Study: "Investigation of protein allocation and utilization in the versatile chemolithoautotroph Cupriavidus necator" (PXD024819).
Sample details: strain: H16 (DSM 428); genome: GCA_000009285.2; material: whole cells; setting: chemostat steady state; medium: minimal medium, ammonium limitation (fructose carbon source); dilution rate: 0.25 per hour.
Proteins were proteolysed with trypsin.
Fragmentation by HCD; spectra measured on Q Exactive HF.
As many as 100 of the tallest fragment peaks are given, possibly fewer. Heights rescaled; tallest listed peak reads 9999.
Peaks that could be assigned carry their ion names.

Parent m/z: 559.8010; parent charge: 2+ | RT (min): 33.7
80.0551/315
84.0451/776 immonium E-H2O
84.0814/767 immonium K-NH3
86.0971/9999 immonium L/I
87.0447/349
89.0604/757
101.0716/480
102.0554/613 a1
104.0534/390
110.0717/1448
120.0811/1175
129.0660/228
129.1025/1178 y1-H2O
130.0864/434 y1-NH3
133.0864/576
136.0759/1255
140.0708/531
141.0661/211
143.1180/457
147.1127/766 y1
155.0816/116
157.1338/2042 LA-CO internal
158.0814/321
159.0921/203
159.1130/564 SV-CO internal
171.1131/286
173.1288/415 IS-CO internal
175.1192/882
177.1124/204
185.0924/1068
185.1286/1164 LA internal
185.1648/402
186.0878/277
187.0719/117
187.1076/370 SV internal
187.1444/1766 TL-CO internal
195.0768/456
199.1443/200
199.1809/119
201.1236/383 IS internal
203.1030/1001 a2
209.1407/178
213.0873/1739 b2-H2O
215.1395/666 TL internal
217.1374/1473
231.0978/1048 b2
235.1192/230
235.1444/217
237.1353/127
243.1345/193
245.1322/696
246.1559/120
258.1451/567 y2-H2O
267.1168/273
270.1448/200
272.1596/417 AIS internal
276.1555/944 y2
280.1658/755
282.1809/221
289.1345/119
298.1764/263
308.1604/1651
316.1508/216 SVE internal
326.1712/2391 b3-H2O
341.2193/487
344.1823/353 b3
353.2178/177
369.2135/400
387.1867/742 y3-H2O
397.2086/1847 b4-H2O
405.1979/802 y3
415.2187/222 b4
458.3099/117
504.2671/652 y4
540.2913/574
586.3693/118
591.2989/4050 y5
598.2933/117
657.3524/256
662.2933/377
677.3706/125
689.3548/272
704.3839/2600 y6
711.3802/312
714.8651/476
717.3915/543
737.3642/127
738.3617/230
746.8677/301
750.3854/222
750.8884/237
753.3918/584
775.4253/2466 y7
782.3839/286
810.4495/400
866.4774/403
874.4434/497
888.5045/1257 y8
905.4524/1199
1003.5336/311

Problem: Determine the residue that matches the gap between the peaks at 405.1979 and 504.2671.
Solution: Peak-to-peak difference 99.0692; matches valine (V), residue mass 99.0684.

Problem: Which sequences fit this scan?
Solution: ETLAISVEEK - 99%

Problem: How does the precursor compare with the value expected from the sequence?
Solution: Calculation gives m/z 559.8006, hence an error of +0.7 ppm.

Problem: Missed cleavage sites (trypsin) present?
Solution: There are none.